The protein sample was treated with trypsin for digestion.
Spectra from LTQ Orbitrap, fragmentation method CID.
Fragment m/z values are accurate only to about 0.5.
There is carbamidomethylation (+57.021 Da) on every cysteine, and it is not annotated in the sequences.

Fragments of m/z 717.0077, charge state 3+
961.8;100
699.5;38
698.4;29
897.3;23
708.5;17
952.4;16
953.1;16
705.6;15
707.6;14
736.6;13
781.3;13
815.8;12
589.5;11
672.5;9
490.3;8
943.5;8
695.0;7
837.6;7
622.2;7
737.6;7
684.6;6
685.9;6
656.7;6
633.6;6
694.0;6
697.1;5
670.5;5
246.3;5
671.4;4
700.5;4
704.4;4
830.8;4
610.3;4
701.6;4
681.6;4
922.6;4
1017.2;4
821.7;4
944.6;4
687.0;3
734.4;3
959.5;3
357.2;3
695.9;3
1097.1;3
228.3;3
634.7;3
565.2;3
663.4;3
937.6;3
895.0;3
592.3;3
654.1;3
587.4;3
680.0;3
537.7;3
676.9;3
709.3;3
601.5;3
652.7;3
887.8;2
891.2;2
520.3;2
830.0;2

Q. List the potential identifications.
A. VQEYTLGDDKYTFVEDAR [99%]

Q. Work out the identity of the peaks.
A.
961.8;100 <y16++>
699.5;38 <unknown>
698.4;29 <b12-H2O++>
897.3;23 <y15++>
708.5;17 <y12++>
952.4;16 <unknown>
953.1;16 <unknown>
705.6;15 <unknown>
707.6;14 <b12++>
736.6;13 <y6>
781.3;13 <b13++>
815.8;12 <y14++>
589.5;11 <y5>
672.5;9 <unknown>
490.3;8 <y4>
943.5;8 <b16-H2O++>
695.0;7 <unknown>
837.6;7 <y7>
622.2;7 <unknown>
737.6;7 <y6 M+1>
684.6;6 <unknown>
685.9;6 <unknown>
656.7;6 <unknown>
633.6;6 <unknown>
694.0;6 <unknown>
697.1;5 <unknown>
670.5;5 <unknown>
246.3;5 <y2>
671.4;4 <unknown>
700.5;4 <unknown>
704.4;4 <unknown>
830.8;4 <b14++>
610.3;4 <unknown>
701.6;4 <unknown>
681.6;4 <unknown>
922.6;4 <unknown>
1017.2;4 <unknown>
821.7;4 <unknown>
944.6;4 <unknown>
687.0;3 <unknown>
734.4;3 <b6>
959.5;3 <unknown>
357.2;3 <b3>
695.9;3 <unknown>
1097.1;3 <unknown>
228.3;3 <unknown>
634.7;3 <unknown>
565.2;3 <y9++>
663.4;3 <unknown>
937.6;3 <unknown>
895.0;3 <unknown>
592.3;3 <unknown>
654.1;3 <unknown>
587.4;3 <unknown>
680.0;3 <y11++>
537.7;3 <unknown>
676.9;3 <unknown>
709.3;3 <unknown>
601.5;3 <unknown>
652.7;3 <unknown>
887.8;2 <unknown>
891.2;2 <unknown>
520.3;2 <b4>
830.0;2 <unknown>

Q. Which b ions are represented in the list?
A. b3, b4, b6, b12, b13 and b14.

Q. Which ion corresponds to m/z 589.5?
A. Assignment for m/z 589.5: y5, i.e. the last 5 residues (VEDAR), charge 1+.

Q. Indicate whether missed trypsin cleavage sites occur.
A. Uncut after K10; total 1.